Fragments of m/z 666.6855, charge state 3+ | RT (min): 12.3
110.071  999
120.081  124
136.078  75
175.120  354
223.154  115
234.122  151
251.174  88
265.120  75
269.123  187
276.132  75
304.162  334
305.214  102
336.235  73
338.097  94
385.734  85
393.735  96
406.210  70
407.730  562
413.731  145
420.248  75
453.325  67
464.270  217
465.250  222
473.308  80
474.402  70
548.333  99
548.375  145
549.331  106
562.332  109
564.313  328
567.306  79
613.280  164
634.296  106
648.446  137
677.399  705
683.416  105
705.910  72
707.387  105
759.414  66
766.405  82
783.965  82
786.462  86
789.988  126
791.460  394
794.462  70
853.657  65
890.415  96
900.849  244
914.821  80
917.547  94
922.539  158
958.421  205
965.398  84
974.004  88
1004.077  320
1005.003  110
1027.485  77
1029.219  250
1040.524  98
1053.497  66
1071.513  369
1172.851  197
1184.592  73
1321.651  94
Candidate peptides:
- [TMTpro]-C[Carbamidomethyl]VLHLLTYFQDER (very high)
Mods: a TMTpro tag on the N-terminus and carbamidomethylation on C1; Molecular formula: C84[13C]7H141N21[15N]2O25S; Theoretical neutral mass: 1997.0365 Da; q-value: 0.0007; Protein: Nucleoporin NUP188 (NUP188, Q5SRE5); Position in protein: 139-151; Residues the ladder does not order: T7-D11
Fragment assignments: 110.071 (Imm-H), 120.081 (Imm-F), 136.078 (Imm-Y), 175.120 (y1+), 265.120 (y4-H2O++), 276.132 (internal FQ), 304.162 (y2+), 305.214 (cleaved tag), 407.730 (b4++), 464.270 (b5++), 465.250 (b1+), 562.332 (b7-H2O++), 564.313 (b2+), 677.399 (b3+), 958.421 (y7+), 1053.497 (y8-H2O+), 1071.513 (y8+), 1184.592 (y9+), 1321.651 (y10+)

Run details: The sample material stems from Homo sapiens. Conditions of this sample: run type: fraction series; material: spinal cord tissue; extract: high-pH reversed-phase peptide fraction; fraction: 23. Protease for the digest: trypsin. The instrument was Orbitrap Astral, and the fragmentation method was HCD.